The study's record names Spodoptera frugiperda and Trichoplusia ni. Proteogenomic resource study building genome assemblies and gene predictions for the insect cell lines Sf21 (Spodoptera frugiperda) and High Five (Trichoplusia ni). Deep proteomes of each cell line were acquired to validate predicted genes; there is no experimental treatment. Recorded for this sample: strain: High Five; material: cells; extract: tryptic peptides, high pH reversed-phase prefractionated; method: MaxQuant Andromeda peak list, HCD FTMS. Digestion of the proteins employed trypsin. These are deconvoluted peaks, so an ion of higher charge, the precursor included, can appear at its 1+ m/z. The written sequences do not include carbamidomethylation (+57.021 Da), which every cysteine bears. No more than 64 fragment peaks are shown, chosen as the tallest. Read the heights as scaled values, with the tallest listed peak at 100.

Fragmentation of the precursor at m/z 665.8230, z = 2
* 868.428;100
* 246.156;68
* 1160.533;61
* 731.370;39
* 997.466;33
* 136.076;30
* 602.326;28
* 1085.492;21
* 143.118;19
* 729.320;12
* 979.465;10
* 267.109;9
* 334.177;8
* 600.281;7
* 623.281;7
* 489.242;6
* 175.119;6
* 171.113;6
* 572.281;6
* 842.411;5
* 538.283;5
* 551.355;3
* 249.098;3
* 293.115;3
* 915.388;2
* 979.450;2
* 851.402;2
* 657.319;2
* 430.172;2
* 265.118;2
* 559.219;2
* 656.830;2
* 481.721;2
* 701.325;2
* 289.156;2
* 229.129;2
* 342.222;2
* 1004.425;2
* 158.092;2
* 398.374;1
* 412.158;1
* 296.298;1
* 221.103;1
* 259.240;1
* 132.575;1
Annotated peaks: 868.428 (y7) | 246.156 (y2) | 1160.533 (y9) | 731.370 (y6) | 997.466 (y8) | 136.076 (imm Y) | 602.326 (y5) | 1085.492 (b9) | 143.118 (a2) | 729.320 (b6) | 979.465 (y8-H2O) | 267.109 (internal-EH) | 334.177 (b3) | 600.281 (b5) | 489.242 (y4) | 175.119 (y1) | 171.113 (b2) | 572.281 (a5) | 842.411 (b7) | 249.098 (internal-EH-H2O) | 293.115 (internal-YE) | 851.402 (y7-NH3) | 430.172 (internal-YEH) | 265.118 (internal-YE-CO) | 559.219 (internal-YEHE) | 701.325 (a6) | 229.129 (y2-NH3) | 158.092 (y1-NH3)
Proposed sequence: GIYEHELQDAR
Estimated probability: 99%
Modifications: none
Elemental formula: C57H87N17O20
Intensity explained: 93%
Bonds covered: 8 of 10
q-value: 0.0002
Organism: Trichoplusia ni
Measured neutral mass: 1329.631 Da
Residues the ladder does not order: G1-I2, Q8-D9